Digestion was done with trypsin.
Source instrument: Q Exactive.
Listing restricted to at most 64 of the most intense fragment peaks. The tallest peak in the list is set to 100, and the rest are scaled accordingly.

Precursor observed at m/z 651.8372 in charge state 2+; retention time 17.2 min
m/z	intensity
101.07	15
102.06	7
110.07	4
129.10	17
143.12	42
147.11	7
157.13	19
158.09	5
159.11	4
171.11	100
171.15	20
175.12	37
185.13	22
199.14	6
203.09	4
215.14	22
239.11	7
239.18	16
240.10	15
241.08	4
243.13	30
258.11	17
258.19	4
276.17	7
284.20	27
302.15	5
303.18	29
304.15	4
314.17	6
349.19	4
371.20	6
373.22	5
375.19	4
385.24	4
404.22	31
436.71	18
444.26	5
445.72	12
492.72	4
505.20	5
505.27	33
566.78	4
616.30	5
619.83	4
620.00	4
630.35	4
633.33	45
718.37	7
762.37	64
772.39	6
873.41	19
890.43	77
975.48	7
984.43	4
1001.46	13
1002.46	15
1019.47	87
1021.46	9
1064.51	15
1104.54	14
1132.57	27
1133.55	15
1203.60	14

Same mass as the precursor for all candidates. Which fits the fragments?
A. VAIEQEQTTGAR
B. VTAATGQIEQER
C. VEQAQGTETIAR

VAIEQEQTTGAR, labeled A. The b and y ion matches total 14 for A, 2 for B and 2 for C.

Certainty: secure
Peak assignments:
101.07	imm. Q
102.06	imm. E
143.12	a2
157.13	internal-AI-CO
158.09	y1-NH3
171.11	b2
175.12	y1
185.13	internal-AI
215.14	internal-IE-CO
240.10	internal-EQ-H2O
243.13	internal-IE
258.11	internal-EQ
284.20	b3
303.18	y3
314.17	internal-AIE
404.22	y4
436.71	y8-H2O++
445.72	y8++
505.27	y5
566.78	y10++
616.30	y6-NH3
633.33	y6
762.37	y7
873.41	y8-NH3
890.43	y8
1001.46	y9-H2O
1002.46	y9-NH3
1019.47	y9
1132.57	y10
1203.60	y11